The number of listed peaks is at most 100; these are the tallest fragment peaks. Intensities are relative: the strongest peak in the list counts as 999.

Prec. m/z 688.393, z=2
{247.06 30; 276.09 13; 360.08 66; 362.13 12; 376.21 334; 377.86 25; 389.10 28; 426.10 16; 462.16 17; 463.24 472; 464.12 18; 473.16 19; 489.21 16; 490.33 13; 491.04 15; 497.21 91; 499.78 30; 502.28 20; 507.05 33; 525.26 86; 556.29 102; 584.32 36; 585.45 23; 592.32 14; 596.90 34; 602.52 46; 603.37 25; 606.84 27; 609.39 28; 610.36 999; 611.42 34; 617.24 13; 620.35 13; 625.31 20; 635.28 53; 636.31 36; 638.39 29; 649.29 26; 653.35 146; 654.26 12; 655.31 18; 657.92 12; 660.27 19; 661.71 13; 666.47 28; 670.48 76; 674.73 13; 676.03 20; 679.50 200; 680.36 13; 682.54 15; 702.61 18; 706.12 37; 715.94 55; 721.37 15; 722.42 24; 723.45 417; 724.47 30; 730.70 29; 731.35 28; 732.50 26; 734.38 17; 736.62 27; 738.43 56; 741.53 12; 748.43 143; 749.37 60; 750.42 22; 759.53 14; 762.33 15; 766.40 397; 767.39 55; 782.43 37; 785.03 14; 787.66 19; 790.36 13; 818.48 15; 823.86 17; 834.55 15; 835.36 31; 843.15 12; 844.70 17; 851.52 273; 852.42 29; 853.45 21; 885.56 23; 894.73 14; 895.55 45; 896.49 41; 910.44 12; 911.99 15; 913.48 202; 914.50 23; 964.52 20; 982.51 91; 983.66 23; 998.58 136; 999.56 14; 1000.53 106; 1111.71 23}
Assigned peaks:
m/z 376.21: y(1) +K[+229.1629]
m/z 463.24: y(2) +S
m/z 610.36: y(3) +F
m/z 723.45: y(4) +I
m/z 851.52: y(5) +Q
m/z 998.58: y(6) +F
m/z 499.78: y(6) 2+
m/z 1111.71: y(7) +L
m/z 556.29: y(7) 2+
m/z 606.84: y(8) 2+ +T
m/z 525.26: b(4)
m/z 653.35: b(5) +Q
m/z 766.40: b(6) +I
m/z 913.48: b(7) +F
m/z 1000.53: b(8) +S
m/z 247.06: b(2)-H2O
m/z 635.28: b(5)-H2O
m/z 748.43: b(6)-H2O
m/z 895.55: b(7)-H2O
m/z 982.51: b(8)-H2O
m/z 497.21: a(4)
m/z 625.31: a(5)
m/z 738.43: a(6)
m/z 679.50: parent-H2O 2+
m/z 464.12: y(2) M+1
m/z 611.42: y(3) M+1
m/z 654.26: b(5) M+1
m/z 724.47: y(4) M+1
m/z 767.39: b(6) M+1
m/z 852.42: y(5) M+1
m/z 914.50: b(7) M+1
m/z 983.66: b(8)-H2O M+1
m/z 999.56: y(6) M+1
ID: YTLFQIFSK[+229.1629] (almost certain)
Calculated monoisotopic mass: 1374.7750 Da
Share of listed intensity explained: 75%
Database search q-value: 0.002
From protein: von Willebrand factor (VWF, P04275)
Protein positions: 1363-1371
Order not shown by the fragments: none

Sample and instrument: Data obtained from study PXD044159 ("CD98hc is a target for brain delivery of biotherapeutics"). Organism(s): Homo sapiens. Enzymatic digestion was performed using trypsin. Instrument used: Orbitrap Fusion. Fragmentation used: CID. Fragment masses are of low resolution, good to about 0.5 m/z.